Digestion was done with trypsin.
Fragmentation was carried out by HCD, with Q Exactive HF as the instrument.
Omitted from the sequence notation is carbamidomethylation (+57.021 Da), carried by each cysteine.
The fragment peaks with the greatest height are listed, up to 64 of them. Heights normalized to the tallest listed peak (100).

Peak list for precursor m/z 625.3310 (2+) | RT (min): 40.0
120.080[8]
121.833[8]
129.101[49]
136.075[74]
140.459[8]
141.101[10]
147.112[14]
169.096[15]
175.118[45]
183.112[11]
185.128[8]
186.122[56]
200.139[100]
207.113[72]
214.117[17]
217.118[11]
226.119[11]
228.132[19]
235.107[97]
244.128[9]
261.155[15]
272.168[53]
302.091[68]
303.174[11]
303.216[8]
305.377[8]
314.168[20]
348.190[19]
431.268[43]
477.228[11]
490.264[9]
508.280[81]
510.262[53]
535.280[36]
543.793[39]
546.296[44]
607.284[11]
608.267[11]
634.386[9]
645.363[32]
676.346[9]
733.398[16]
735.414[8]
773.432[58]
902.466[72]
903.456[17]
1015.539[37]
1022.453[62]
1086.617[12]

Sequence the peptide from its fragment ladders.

Since the precursor at m/z 625.3310 has charge 2+, its neutral mass is 1248.647 Da.

y series, read from the C-terminus, starting from water plus a proton (19.018):
y1 175.118: +156.100 = R
y2 303.174: +128.056 = Q
y3 431.268: +128.094 = K
y4 546.296: +115.028 = D
y5 645.363: +99.067 = V
y6 773.432: +128.069 = Q
y7 902.466: +129.034 = E
y8 1015.539: +113.073 = L/I
MH+ minus the last y ion: 234.12 = a gap that may be A + Y, or F + S, or H + P (this step gives no order)

Series: b; read from: N-terminus; start: a proton (1.007):
b2 235.107: +234.100 = a gap that may be A + Y, or F + S, or H + P (this step gives no order)
b3 348.190: +113.083 = L/I
b4 477.228: +129.038 = E

Sequence with mass gaps: <gap 234.100>LEQVDKQR. Mass does not tell L from I, so L stands for either.

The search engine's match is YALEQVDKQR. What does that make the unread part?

The gap of 234.100 is YA, calculated 234.100.
Calculated mass 1248.646 Da; observed 1248.647 Da.

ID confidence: very high
Peak annotations: 175.118 y1, 303.174 y2, 431.268 y3, 546.296 y4, 645.363 y5, 773.432 y6, 902.466 y7, 1015.539 y8, 508.280 y8 2+, 543.793 y9 2+, 235.107 b2, 348.190 b3, 477.228 b4, 535.280 y9-NH3 2+, 207.113 a2, 185.128 int AL, 200.139 int QV-CO, 228.132 int QV, 244.128 int DK, 314.168 int ALE, 136.075 imm. Y